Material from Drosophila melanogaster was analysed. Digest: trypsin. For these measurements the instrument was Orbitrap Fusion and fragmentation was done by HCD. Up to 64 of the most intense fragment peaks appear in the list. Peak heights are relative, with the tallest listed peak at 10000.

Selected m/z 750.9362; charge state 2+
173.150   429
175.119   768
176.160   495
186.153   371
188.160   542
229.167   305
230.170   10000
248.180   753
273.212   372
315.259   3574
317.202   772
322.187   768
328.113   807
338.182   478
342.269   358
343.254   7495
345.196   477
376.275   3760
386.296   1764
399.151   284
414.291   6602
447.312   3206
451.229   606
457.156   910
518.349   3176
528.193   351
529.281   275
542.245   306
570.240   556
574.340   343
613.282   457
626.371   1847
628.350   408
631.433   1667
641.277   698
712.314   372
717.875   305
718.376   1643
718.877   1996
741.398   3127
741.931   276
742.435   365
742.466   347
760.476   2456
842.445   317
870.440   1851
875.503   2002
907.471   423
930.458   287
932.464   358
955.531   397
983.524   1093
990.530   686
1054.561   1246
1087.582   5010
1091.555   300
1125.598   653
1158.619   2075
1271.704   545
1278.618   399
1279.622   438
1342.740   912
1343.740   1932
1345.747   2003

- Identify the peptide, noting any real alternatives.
  1. [TMT6plex]-LAPDDELAAK[TMT6plex] (99%)

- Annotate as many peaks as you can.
  m/z 230.170: cleaved tag
m/z 315.259: a1
m/z 328.113: int. PDD
m/z 343.254: b1
m/z 376.275: y1
m/z 386.296: a2
m/z 399.151: int. APDD
m/z 414.291: b2
m/z 447.312: y2
m/z 457.156: int. PDDE
m/z 518.349: y3
m/z 570.240: int. PDDEL
m/z 626.371: b4
m/z 631.433: y4
m/z 641.277: int. PDDELA
m/z 741.398: b5
m/z 741.931: p-H2O++
m/z 742.435: p-H2O++ iso1
m/z 742.466: y5-H2O
m/z 760.476: y5
m/z 842.445: a6
m/z 870.440: b6
m/z 875.503: y6
m/z 955.531: a7
m/z 983.524: b7
m/z 990.530: y7
m/z 1054.561: b8
m/z 1087.582: y8
m/z 1125.598: b9
m/z 1158.619: y9

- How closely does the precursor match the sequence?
  theoretical_mz=750.9373; error=-1.5 ppm.

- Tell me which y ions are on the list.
  y1, y2, y3, y4, y5, y6, y7, y8 and y9.

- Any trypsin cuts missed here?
  No, none.

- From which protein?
  Sodium/calcium exchanger Calx (Calx, Q9VDG5), residues 647 to 656.